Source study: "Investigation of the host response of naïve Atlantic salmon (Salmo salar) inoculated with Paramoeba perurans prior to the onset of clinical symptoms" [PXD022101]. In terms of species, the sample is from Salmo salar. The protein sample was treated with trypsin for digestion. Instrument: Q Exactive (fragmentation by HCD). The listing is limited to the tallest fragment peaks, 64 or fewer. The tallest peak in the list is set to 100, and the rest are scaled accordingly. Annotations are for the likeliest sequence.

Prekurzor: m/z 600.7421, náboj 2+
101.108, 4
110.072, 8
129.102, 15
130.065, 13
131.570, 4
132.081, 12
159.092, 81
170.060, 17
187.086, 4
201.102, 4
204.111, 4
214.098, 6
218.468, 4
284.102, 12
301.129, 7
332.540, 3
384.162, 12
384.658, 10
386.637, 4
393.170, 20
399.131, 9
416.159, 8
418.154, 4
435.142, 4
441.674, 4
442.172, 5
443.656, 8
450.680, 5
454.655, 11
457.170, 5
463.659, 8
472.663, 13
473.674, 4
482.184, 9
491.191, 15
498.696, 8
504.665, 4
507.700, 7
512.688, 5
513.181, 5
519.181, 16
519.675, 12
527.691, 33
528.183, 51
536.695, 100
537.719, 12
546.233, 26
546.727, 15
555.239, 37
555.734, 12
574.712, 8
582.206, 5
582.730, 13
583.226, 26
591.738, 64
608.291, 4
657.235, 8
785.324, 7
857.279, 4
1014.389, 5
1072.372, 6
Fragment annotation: none
Proposed peptide: none found
Observed mass: 1199.470 Da